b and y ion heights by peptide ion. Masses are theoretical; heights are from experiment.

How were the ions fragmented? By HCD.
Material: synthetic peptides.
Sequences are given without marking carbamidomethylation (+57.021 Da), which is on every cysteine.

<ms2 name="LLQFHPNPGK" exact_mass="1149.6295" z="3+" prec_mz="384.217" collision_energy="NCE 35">
<data>
  <peak mz="147.113" rel="0.32" annotation="y1"/>
  <peak mz="204.134" rel="0.18" annotation="y2"/>
  <peak mz="227.175" rel="0.10" annotation="b2"/>
  <peak mz="256.645" rel="0.03" annotation="y5++"/>
  <peak mz="301.187" rel="1.00" annotation="y3"/>
  <peak mz="325.174" rel="0.12" annotation="y6++"/>
  <peak mz="355.234" rel="0.03" annotation="b3"/>
  <peak mz="398.709" rel="0.03" annotation="y7++"/>
  <peak mz="415.230" rel="0.15" annotation="y4"/>
  <peak mz="512.283" rel="0.74" annotation="y5"/>
  <peak mz="519.280" rel="0.06" annotation="y9++"/>
  <peak mz="649.342" rel="0.10" annotation="y6"/>
  <peak mz="796.410" rel="0.13" annotation="y7"/>
</data>
</ms2>

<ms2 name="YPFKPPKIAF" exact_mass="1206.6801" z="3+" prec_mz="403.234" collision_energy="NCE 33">
<data>
  <peak mz="166.086" rel="0.41" annotation="y1"/>
  <peak mz="237.123" rel="0.08" annotation="y2"/>
  <peak mz="261.123" rel="0.02" annotation="b2"/>
  <peak mz="336.708" rel="0.07" annotation="y6++"/>
  <peak mz="400.755" rel="0.04" annotation="y7++"/>
  <peak mz="478.302" rel="0.06" annotation="y4"/>
  <peak mz="522.816" rel="0.05" annotation="y9++"/>
  <peak mz="575.355" rel="0.16" annotation="y5"/>
  <peak mz="672.408" rel="1.00" annotation="y6"/>
  <peak mz="800.503" rel="0.13" annotation="y7"/>
  <peak mz="947.571" rel="0.06" annotation="y8"/>
</data>
</ms2>

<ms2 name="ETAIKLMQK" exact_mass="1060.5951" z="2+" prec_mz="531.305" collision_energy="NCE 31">
<data>
  <peak mz="147.113" rel="0.48" annotation="y1"/>
  <peak mz="231.098" rel="0.15" annotation="b2"/>
  <peak mz="275.171" rel="0.16" annotation="y2"/>
  <peak mz="302.135" rel="0.26" annotation="b3"/>
  <peak mz="324.199" rel="0.04" annotation="y5++"/>
  <peak mz="380.741" rel="0.14" annotation="y6++"/>
  <peak mz="406.212" rel="0.26" annotation="y3"/>
  <peak mz="415.219" rel="0.09" annotation="b4"/>
  <peak mz="416.260" rel="0.40" annotation="y7++"/>
  <peak mz="466.784" rel="0.47" annotation="y8++"/>
  <peak mz="519.296" rel="0.56" annotation="y4"/>
  <peak mz="647.391" rel="1.00" annotation="y5"/>
  <peak mz="656.398" rel="0.10" annotation="b6"/>
  <peak mz="760.475" rel="0.45" annotation="y6"/>
  <peak mz="787.438" rel="0.13" annotation="b7"/>
  <peak mz="831.512" rel="0.62" annotation="y7"/>
  <peak mz="915.497" rel="0.14" annotation="b8"/>
  <peak mz="932.560" rel="0.03" annotation="y8"/>
</data>
</ms2>

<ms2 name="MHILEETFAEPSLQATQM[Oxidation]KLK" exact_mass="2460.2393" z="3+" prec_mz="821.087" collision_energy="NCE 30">
<data>
  <peak mz="147.113" rel="0.07" annotation="y1"/>
  <peak mz="260.197" rel="0.06" annotation="y2"/>
  <peak mz="269.107" rel="1.00" annotation="b2"/>
  <peak mz="382.191" rel="0.69" annotation="b3"/>
  <peak mz="382.720" rel="0.01" annotation="y6++"/>
  <peak mz="388.292" rel="0.04" annotation="y3"/>
  <peak mz="427.707" rel="0.02" annotation="b7++"/>
  <peak mz="482.268" rel="0.01" annotation="y8++"/>
  <peak mz="495.275" rel="0.10" annotation="b4"/>
  <peak mz="501.242" rel="0.02" annotation="b8++"/>
  <peak mz="535.327" rel="0.05" annotation="y4"/>
  <peak mz="536.760" rel="0.05" annotation="b9++"/>
  <peak mz="538.810" rel="0.04" annotation="y9++"/>
  <peak mz="582.326" rel="0.02" annotation="y10++"/>
  <peak mz="601.282" rel="0.01" annotation="b10++"/>
  <peak mz="624.317" rel="0.15" annotation="b5"/>
  <peak mz="630.853" rel="0.59" annotation="y11++"/>
  <peak mz="663.386" rel="0.03" annotation="y5"/>
  <peak mz="695.374" rel="0.05" annotation="y12++"/>
  <peak mz="730.893" rel="0.03" annotation="y13++"/>
  <peak mz="753.360" rel="0.14" annotation="b6"/>
  <peak mz="764.433" rel="0.14" annotation="y6"/>
  <peak mz="804.427" rel="0.05" annotation="y14++"/>
  <peak mz="835.471" rel="0.27" annotation="y7"/>
  <peak mz="854.408" rel="0.23" annotation="b7"/>
  <peak mz="854.951" rel="0.02" annotation="y15++"/>
  <peak mz="919.472" rel="0.05" annotation="y16++"/>
  <peak mz="963.529" rel="0.16" annotation="y8"/>
  <peak mz="983.993" rel="0.06" annotation="y17++"/>
  <peak mz="1001.476" rel="0.18" annotation="b8"/>
  <peak mz="1040.535" rel="0.13" annotation="y18++"/>
  <peak mz="1072.513" rel="0.22" annotation="b9"/>
  <peak mz="1076.613" rel="0.07" annotation="y9"/>
  <peak mz="1097.077" rel="0.09" annotation="y19++"/>
  <peak mz="1163.645" rel="0.07" annotation="y10"/>
  <peak mz="1201.556" rel="0.24" annotation="b10"/>
  <peak mz="1260.698" rel="0.51" annotation="y11"/>
  <peak mz="1389.741" rel="0.07" annotation="y12"/>
  <peak mz="1460.778" rel="0.07" annotation="y13"/>
</data>
</ms2>